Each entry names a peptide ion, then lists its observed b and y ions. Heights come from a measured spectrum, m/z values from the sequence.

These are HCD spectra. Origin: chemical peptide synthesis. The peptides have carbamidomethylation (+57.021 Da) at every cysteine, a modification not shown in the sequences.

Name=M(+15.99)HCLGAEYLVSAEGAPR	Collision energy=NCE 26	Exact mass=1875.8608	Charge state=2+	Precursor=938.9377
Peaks
pico 272.17 intens. 16 [y2]
pico 285.10 intens. 100 [b2]
pico 400.23 intens. 23 [y4]
pico 445.13 intens. 56 [b3]
pico 529.27 intens. 16 [y5]
pico 558.22 intens. 40 [b4]
pico 600.31 intens. 11 [y6]
pico 615.24 intens. 13 [b5]
pico 686.27 intens. 21 [b6]
pico 687.34 intens. 53 [y7]
pico 786.41 intens. 30 [y8]
pico 796.89 intens. 12 [y15++]
pico 815.32 intens. 20 [b7]
pico 865.42 intens. 26 [y16++]
pico 899.49 intens. 29 [y9]
pico 978.38 intens. 13 [b8]
pico 1062.56 intens. 38 [y10]
pico 1091.46 intens. 29 [b9]
pico 1190.53 intens. 21 [b10]
pico 1191.60 intens. 32 [y11]
pico 1262.64 intens. 25 [y12]
pico 1319.66 intens. 92 [y13]
pico 1432.74 intens. 59 [y14]
pico 1592.77 intens. 88 [y15]
pico 1605.70 intens. 9 [b15]

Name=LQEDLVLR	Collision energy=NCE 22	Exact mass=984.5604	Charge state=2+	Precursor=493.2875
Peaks
pico 175.12 intens. 3 [y1]
pico 242.15 intens. 49 [b2]
pico 288.20 intens. 6 [y2]
pico 371.19 intens. 6 [b3]
pico 387.27 intens. 6 [y3]
pico 436.75 intens. 17 [y7++]
pico 486.22 intens. 3 [b4]
pico 500.36 intens. 6 [y4]
pico 599.30 intens. 1 [b5]
pico 615.38 intens. 15 [y5]
pico 698.37 intens. 1 [b6]
pico 744.43 intens. 100 [y6]
pico 811.46 intens. 1 [b7]
pico 872.48 intens. 8 [y7]

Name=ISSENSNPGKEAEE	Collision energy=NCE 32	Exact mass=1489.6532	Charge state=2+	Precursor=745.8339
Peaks
pico 148.06 intens. 16 [y1]
pico 201.12 intens. 18 [b2]
pico 277.10 intens. 7 [y2]
pico 288.16 intens. 2 [b3]
pico 348.14 intens. 3 [y3]
pico 380.18 intens. 1 [y7++]
pico 417.20 intens. 4 [b4]
pico 477.18 intens. 2 [y4]
pico 531.24 intens. 4 [b5]
pico 572.27 intens. 5 [b11++]
pico 605.28 intens. 8 [y5]
pico 607.79 intens. 3 [b12++]
pico 618.27 intens. 3 [b6]
pico 645.78 intens. 1 [y12++]
pico 662.30 intens. 9 [y6]
pico 672.31 intens. 2 [b13++]
pico 689.29 intens. 1 [y13++]
pico 732.32 intens. 8 [b7]
pico 759.35 intens. 100 [y7]
pico 829.37 intens. 1 [b8]
pico 873.39 intens. 13 [y8]
pico 886.39 intens. 2 [b9]
pico 960.43 intens. 13 [y9]
pico 1074.47 intens. 13 [y10]
pico 1143.53 intens. 8 [b11]
pico 1203.51 intens. 4 [y11]
pico 1214.56 intens. 7 [b12]
pico 1290.54 intens. 9 [y12]
pico 1343.61 intens. 2 [b13]
pico 1377.58 intens. 9 [y13]

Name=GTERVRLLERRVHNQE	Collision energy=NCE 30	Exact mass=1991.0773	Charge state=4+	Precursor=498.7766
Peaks
pico 148.06 intens. 100 [y1]
pico 159.08 intens. 18 [b2]
pico 276.12 intens. 11 [y2]
pico 350.20 intens. 30 [b6++]
pico 390.16 intens. 8 [y3]
pico 404.24 intens. 6 [b10+++]
pico 444.22 intens. 9 [b4]
pico 456.27 intens. 40 [b11+++]
pico 469.75 intens. 70 [y7++]
pico 489.30 intens. 9 [b12+++]
pico 516.96 intens. 26 [y12+++]
pico 527.22 intens. 14 [y4]
pico 527.80 intens. 81 [b9++]
pico 534.98 intens. 39 [b13+++]
pico 573.00 intens. 50 [b14+++]
pico 612.01 intens. 11 [y14+++]
pico 615.68 intens. 30 [b15+++]
pico 647.35 intens. 30 [y10++]

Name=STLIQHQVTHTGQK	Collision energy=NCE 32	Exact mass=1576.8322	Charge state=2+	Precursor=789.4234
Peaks
pico 189.09 intens. 11 [b2]
pico 302.17 intens. 100 [b3]
pico 332.19 intens. 49 [y3]
pico 415.26 intens. 20 [b4]
pico 433.24 intens. 54 [y4]
pico 518.27 intens. 24 [y9++]
pico 570.30 intens. 24 [y5]
pico 623.83 intens. 16 [b11++]
pico 638.84 intens. 22 [y11++]
pico 671.35 intens. 49 [y6]
pico 695.38 intens. 20 [y12++]
pico 716.37 intens. 20 [b13++]
pico 770.42 intens. 28 [y7]
pico 808.43 intens. 26 [b7]
pico 898.47 intens. 24 [y8]
pico 907.50 intens. 25 [b8]
pico 1035.53 intens. 91 [y9]
pico 1163.59 intens. 40 [y10]

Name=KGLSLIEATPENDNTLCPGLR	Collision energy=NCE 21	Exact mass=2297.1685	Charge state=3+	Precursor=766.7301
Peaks
pico 175.12 intens. 10 [y1]
pico 186.12 intens. 1 [b2]
pico 221.64 intens. 1 [y4++]
pico 288.20 intens. 1 [y2]
pico 299.21 intens. 2 [b3]
pico 301.66 intens. 6 [y5++]
pico 345.22 intens. 2 [y3]
pico 358.20 intens. 3 [y6++]
pico 371.23 intens. 2 [b7++]
pico 386.24 intens. 1 [b4]
pico 406.75 intens. 4 [b8++]
pico 408.72 intens. 3 [y7++]
pico 442.28 intens. 92 [y4]
pico 457.27 intens. 7 [b9++]
pico 465.74 intens. 4 [y8++]
pico 499.32 intens. 4 [b5]
pico 505.80 intens. 1 [b10++]
pico 523.26 intens. 2 [y9++]
pico 570.32 intens. 4 [b11++]
pico 580.28 intens. 7 [y10++]
pico 602.31 intens. 65 [y5]
pico 612.41 intens. 13 [b6]
pico 627.34 intens. 3 [b12++]
pico 693.33 intens. 100 [y12++]
pico 715.39 intens. 41 [y6]
pico 741.45 intens. 10 [b7]
pico 741.88 intens. 8 [b14++]
pico 743.85 intens. 12 [y13++]
pico 779.37 intens. 2 [y14++]
pico 792.40 intens. 48 [b15++]
pico 812.49 intens. 21 [b8]
pico 816.44 intens. 18 [y7]
pico 843.89 intens. 2 [y15++]
pico 848.94 intens. 10 [b16++]
pico 913.54 intens. 84 [b9]
pico 928.96 intens. 15 [b17++]
pico 930.48 intens. 15 [y8]
pico 1045.51 intens. 7 [y9]
pico 1062.54 intens. 2 [b20++]
pico 1139.63 intens. 8 [b11]
pico 1159.55 intens. 6 [y10]
pico 1253.67 intens. 2 [b12]
pico 1288.59 intens. 2 [y11]
pico 1368.70 intens. 5 [b13]
pico 1385.65 intens. 6 [y12]
pico 1583.79 intens. 1 [b15]

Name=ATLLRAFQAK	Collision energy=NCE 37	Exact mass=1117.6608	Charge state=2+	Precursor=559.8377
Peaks
pico 147.11 intens. 83 [y1]
pico 173.09 intens. 44 [b2]
pico 218.15 intens. 73 [y2]
pico 278.18 intens. 1 [b5++]
pico 286.18 intens. 10 [b3]
pico 313.70 intens. 1 [b6++]
pico 346.21 intens. 8 [y3]
pico 387.24 intens. 3 [b7++]
pico 399.26 intens. 4 [b4]
pico 417.25 intens. 4 [y7++]
pico 451.27 intens. 4 [b8++]
pico 473.80 intens. 18 [y8++]
pico 486.78 intens. 2 [b9++]
pico 493.28 intens. 8 [y4]
pico 524.32 intens. 31 [y9++]
pico 555.36 intens. 32 [b5]
pico 564.31 intens. 13 [y5]
pico 626.40 intens. 23 [b6]
pico 720.42 intens. 22 [y6]
pico 773.47 intens. 75 [b7]
pico 833.50 intens. 43 [y7]
pico 901.53 intens. 100 [b8]
pico 946.58 intens. 50 [y8]
pico 972.56 intens. 33 [b9]
pico 1047.63 intens. 9 [y9]

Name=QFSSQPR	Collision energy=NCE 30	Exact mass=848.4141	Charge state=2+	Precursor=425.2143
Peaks
pico 175.12 intens. 67 [y1]
pico 272.17 intens. 57 [y2]
pico 400.23 intens. 9 [y3]
pico 487.26 intens. 25 [y4]
pico 574.29 intens. 100 [y5]
pico 721.36 intens. 16 [y6]

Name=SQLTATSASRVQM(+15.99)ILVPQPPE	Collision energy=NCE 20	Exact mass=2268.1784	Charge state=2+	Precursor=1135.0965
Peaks
pico 245.11 intens. 2 [y2]
pico 342.17 intens. 100 [y3]
pico 567.28 intens. 94 [y5]
pico 666.35 intens. 12 [y6]
pico 689.34 intens. 2 [b13++]
pico 689.35 intens. 2 [b7]
pico 745.89 intens. 4 [b14++]
pico 779.43 intens. 1 [y7]
pico 802.43 intens. 5 [b15++]
pico 851.96 intens. 7 [b16++]
pico 900.49 intens. 1 [b17++]
pico 964.52 intens. 1 [b18++]
pico 1003.52 intens. 1 [b10]
pico 1013.04 intens. 3 [b19++]
pico 1039.55 intens. 1 [y9]
pico 1102.59 intens. 1 [b11]
pico 1230.64 intens. 1 [b12]
pico 1490.76 intens. 3 [b14]
pico 1603.85 intens. 7 [b15]
pico 1702.92 intens. 62 [b16]
pico 1928.03 intens. 9 [b18]

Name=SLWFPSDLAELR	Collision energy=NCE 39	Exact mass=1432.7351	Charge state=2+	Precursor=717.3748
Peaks
pico 175.12 intens. 15 [y1]
pico 201.12 intens. 12 [b2]
pico 288.20 intens. 28 [y2]
pico 387.20 intens. 9 [b3]
pico 417.25 intens. 3 [y3]
pico 450.74 intens. 9 [y8++]
pico 488.28 intens. 6 [y4]
pico 524.28 intens. 1 [y9++]
pico 534.27 intens. 2 [b4]
pico 601.37 intens. 35 [y5]
pico 716.39 intens. 7 [y6]
pico 803.43 intens. 17 [y7]
pico 900.48 intens. 100 [y8]
pico 1047.55 intens. 26 [y9]
pico 1233.63 intens. 7 [y10]

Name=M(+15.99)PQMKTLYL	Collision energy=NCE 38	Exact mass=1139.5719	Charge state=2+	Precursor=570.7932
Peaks
pico 132.10 intens. 77 [y1]
pico 245.10 intens. 25 [b2]
pico 295.17 intens. 100 [y2]
pico 373.15 intens. 39 [b3]
pico 497.28 intens. 10 [y8++]
pico 504.19 intens. 23 [b4]
pico 632.29 intens. 16 [b5]
pico 637.39 intens. 9 [y5]
pico 733.34 intens. 28 [b6]
pico 768.43 intens. 8 [y6]
pico 846.42 intens. 9 [b7]

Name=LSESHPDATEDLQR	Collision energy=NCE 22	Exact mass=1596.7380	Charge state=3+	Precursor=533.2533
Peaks
pico 175.12 intens. 1 [y1]
pico 201.12 intens. 19 [b2]
pico 208.63 intens. 1 [y3++]
pico 266.15 intens. 1 [y4++]
pico 277.63 intens. 1 [b5++]
pico 303.18 intens. 2 [y2]
pico 330.17 intens. 1 [b3]
pico 330.67 intens. 1 [y5++]
pico 381.19 intens. 2 [y6++]
pico 383.67 intens. 1 [b7++]
pico 416.26 intens. 4 [y3]
pico 416.71 intens. 1 [y7++]
pico 417.20 intens. 1 [b4]
pico 419.19 intens. 2 [b8++]
pico 469.71 intens. 3 [b9++]
pico 522.75 intens. 16 [y9++]
pico 531.29 intens. 9 [y4]
pico 534.24 intens. 4 [b10++]
pico 554.26 intens. 4 [b5]
pico 591.28 intens. 3 [y10++]
pico 591.75 intens. 4 [b11++]
pico 634.80 intens. 10 [y11++]
pico 648.29 intens. 1 [b12++]
pico 660.33 intens. 6 [y5]
pico 699.32 intens. 56 [y12++]
pico 712.32 intens. 1 [b13++]
pico 742.83 intens. 100 [y13++]
pico 761.38 intens. 2 [y6]
pico 766.34 intens. 1 [b7]
pico 832.42 intens. 1 [y7]
pico 837.37 intens. 1 [b8]
pico 938.42 intens. 1 [b9]
pico 947.44 intens. 1 [y8]
pico 1044.50 intens. 3 [y9]
pico 1067.46 intens. 1 [b10]
pico 1182.49 intens. 1 [b11]